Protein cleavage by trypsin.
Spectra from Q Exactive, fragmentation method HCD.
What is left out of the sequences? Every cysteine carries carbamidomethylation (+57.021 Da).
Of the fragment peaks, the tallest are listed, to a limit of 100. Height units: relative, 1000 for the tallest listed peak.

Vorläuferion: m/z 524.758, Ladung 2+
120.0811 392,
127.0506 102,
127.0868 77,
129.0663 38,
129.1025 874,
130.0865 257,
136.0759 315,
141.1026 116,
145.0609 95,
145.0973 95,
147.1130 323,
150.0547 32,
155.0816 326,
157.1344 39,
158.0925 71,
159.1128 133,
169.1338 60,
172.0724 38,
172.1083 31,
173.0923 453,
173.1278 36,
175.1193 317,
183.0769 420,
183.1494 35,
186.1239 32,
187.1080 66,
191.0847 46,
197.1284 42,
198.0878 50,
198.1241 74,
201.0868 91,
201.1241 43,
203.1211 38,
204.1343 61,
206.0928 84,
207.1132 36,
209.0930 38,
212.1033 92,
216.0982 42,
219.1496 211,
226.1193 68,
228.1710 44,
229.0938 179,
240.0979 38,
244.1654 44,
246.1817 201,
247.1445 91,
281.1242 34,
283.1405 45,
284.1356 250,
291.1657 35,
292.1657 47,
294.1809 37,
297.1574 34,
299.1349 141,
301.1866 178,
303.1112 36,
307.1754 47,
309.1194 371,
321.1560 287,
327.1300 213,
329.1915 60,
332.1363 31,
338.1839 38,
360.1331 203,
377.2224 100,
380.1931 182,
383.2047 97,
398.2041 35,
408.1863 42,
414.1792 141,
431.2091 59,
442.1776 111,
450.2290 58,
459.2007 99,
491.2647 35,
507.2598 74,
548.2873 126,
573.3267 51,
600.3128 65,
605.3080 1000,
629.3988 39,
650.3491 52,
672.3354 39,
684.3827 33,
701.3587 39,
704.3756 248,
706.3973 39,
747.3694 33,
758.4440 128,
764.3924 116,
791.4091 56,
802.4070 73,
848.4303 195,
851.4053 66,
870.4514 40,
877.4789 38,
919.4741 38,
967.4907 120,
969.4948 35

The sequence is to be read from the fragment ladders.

The precursor sits at m/z 524.758 with charge 2+, so the neutral mass is 1047.501 Da.

Starting from water plus a proton (19.018), the y series reads from the C-terminus:
y1 147.1130: +128.0952 = K
y2 246.1817: +99.0687 = V
y3 377.2224: +131.0407 = M
y4 491.2647: +114.0423 = N
y5 548.2873: +57.0226 = G
y6 605.3080: +57.0207 = G
y7 704.3756: +99.0676 = V
y8 791.4091: +87.0335 = S
y9 848.4303: +57.0212 = G
y10 919.4741: +71.0438 = A
From the last y ion to the whole peptide (MH+): 129.03 = E

Match: EAGSVGGNMVK, calculated mass 1047.502 Da.

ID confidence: 99%
Assigned peaks:
- y1-H2O, 129.1025
- y1-NH3, 130.0865
- y1, 147.1130
- a2, 173.0923
- b2-H2O, 183.0769
- int AGS-H2O, 198.0878
- b2, 201.0868
- int AGS, 216.0982
- y2-H2O, 228.1710
- int GGN, 229.0938
- b3-H2O, 240.0979
- y2, 246.1817
- int GNM, 303.1112
- b4-H2O, 327.1300
- int GGNM, 360.1331
- y3, 377.2224
- y4, 491.2647
- y5, 548.2873
- y6, 605.3080
- y7, 704.3756
- y8, 791.4091
- y9, 848.4303
- y10, 919.4741
Likely interfering peptide: FVTTGAGNPGK (2+), giving y2 204.1343, b2 247.1445, y3 301.1866, y7 600.3128, y8 701.3587, y9 802.4070